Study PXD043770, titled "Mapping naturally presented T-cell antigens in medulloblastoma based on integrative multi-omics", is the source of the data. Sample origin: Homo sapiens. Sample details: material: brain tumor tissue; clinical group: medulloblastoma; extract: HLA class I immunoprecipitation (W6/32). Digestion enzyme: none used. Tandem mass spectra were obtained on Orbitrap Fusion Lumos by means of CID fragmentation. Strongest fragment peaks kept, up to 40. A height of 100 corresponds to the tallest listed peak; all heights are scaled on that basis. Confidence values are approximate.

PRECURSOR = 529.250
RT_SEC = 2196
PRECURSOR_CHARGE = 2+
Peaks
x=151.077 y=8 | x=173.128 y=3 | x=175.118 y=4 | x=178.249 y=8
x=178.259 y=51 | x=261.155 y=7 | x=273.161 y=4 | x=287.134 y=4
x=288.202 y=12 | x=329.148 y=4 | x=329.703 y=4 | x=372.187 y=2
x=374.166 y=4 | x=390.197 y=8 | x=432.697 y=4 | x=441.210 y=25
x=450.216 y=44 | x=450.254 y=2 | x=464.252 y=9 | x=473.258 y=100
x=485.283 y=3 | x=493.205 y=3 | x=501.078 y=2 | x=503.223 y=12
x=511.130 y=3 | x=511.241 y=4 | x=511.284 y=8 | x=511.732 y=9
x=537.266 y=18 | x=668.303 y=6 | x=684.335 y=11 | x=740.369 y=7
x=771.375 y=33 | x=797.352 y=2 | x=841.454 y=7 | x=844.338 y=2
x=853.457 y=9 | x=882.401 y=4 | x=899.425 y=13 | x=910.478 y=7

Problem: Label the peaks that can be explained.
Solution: y2 261.155; y3 390.197; y4 537.266; y5 684.335; y7 899.425; y7 2+ 450.216; b3 287.134; b4 374.166; b6 668.303; b7 797.352; y3-H2O 372.187; y7-NH3 882.401; y7-H2O 2+ 441.210; b5-H2O 503.223

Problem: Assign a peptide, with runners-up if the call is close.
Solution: SAQSFFENK
ID confidence: very strong, 99%
Could also be: n/a

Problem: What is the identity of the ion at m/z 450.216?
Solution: The peak at m/z 450.216 comes from y7 2+, that is, the last 7 residues (QSFFENK), charge 2+.

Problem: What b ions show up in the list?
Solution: b3, b4, b6 and b7.

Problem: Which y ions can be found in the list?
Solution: y2, y3, y4, y5 and y7.

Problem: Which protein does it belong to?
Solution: ATP-dependent zinc metalloprotease YME1L1 (YME1L1, Q96TA2), residues 158 to 166.